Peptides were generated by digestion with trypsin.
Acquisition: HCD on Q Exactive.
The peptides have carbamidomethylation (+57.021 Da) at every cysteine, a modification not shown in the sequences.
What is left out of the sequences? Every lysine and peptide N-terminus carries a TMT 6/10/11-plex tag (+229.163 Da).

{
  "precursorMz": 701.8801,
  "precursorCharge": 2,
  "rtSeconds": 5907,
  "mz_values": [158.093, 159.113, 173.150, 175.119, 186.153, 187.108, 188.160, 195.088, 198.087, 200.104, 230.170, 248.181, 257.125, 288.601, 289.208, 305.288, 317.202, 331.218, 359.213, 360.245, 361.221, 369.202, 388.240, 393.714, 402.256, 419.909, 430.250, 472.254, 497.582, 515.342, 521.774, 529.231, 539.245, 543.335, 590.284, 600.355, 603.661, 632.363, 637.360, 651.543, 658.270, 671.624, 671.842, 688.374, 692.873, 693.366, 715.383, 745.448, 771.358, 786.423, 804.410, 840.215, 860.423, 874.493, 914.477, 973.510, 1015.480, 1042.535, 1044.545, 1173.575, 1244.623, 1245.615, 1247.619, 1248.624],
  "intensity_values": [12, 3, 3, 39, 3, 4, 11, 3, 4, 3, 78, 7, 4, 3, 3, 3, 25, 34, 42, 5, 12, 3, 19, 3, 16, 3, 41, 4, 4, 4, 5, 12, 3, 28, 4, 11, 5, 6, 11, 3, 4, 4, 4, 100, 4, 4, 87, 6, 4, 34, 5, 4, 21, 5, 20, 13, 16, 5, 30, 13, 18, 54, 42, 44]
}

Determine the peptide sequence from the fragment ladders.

The precursor ion (m/z 701.8801, charge 2+) has a neutral mass of 1401.746 Da.

y series, C-terminal residue first, counted from water plus a proton (19.018):
y1 175.119: +156.101 = R
y3 361.221: +186.102 = possibly S + V
y 688.374: +327.153 = a gap, not read here
y 860.423: +172.049 = possibly D + G
y 973.510: +113.087 = L/I
y 1044.545: +71.035 = A
From the final y ion to the full peptide (MH+): 358.21 = E with the terminal +229.16

b series from the N-terminal end, starting value H+ (1.007):
b1 359.213: +358.206 = E with the terminal +229.16
b2 430.250: +71.037 = A
b3 543.335: +113.085 = L/I
b4 600.355: +57.020 = G
b5 715.383: +115.028 = D
b6 786.423: +71.040 = A
b7 914.477: +128.054 = Q
b8 1042.535: +128.058 = Q
Gap between the last b ion and the whole peptide (MH+, less water): 342.21 = a gap, not read here

Putting the steps together: EALGDAQQ[gap 186.102]R. This is not a full sequence. L is written for L/I.

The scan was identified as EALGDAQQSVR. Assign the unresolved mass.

186.102 Da is SV, whose residues add up to 186.100.
Calculated mass 1401.741 Da; observed 1401.746 Da.

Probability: 99%
Peak identities:
- y1-NH3, 158.093
- internal SV-CO, 159.113
- y1, 175.119
- internal SV, 187.108
- internal AQ, 200.104
- whole tag, 230.170
- internal QQ, 257.125
- a1, 331.218
- b1, 359.213
- y3, 361.221
- a2, 402.256
- b2, 430.250
- y4-NH3, 472.254
- a3, 515.342
- b3, 543.335
- b4, 600.355
- y6, 688.374
- parent-H2O(2+), 692.873
- parent-NH3(2+), 693.366
- b5, 715.383
- b6, 786.423
- y8, 860.423
- b7, 914.477
- y9, 973.510
- b8, 1042.535
- y10, 1044.545